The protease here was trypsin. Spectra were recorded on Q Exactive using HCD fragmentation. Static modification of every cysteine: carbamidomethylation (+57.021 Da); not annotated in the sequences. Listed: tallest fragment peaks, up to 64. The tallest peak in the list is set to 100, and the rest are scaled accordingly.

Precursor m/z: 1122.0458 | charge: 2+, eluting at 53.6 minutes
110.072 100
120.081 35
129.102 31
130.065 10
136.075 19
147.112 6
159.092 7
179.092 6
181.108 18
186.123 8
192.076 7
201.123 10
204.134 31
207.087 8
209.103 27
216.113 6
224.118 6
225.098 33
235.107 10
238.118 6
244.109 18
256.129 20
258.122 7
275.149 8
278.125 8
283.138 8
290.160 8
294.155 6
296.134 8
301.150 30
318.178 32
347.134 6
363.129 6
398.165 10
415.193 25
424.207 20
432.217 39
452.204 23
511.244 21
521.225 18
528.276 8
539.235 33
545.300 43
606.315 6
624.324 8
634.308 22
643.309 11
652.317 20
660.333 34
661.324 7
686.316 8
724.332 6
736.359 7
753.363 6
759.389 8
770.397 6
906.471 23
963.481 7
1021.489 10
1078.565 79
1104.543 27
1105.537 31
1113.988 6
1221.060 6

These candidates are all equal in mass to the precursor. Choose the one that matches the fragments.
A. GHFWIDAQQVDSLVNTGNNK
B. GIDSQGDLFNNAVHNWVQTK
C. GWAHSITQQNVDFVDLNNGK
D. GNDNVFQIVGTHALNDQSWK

Option: C; peptide: GWAHSITQQNVDFVDLNNGK. Totals of matched b and y ions: 2 for A, 1 for B, 14 for C and 1 for D.

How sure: 0.99
Peak identities: y1 (147.112); y2 (204.134); y3 (318.178); y4 (432.217); y5 (545.300); y6 (660.333); y7 (759.389); y8 (906.471); y9 (1021.489); b2 (244.109); b4 (452.204); b5 (539.235); b6 (652.317); b7 (753.363); y1-H2O (129.102); y2-H2O (186.123); y3-NH3 (301.150); y4-NH3 (415.193); y5-NH3 (528.276); y6-NH3 (643.309); b5-H2O (521.225); b6-H2O (634.308); b10-H2O (1105.537); a2 (216.113); a4 (424.207); a5 (511.244); a6 (624.324); int(AH-CO) (181.108); int(SI) (201.123); int(HS-H2O) (207.087); int(AH) (209.103); int(HS) (225.098); int(WA) (258.122); int(AHS-H2O) (278.125); int(AHS) (296.134); imm. H (110.072); imm. F (120.081); imm. W (159.092)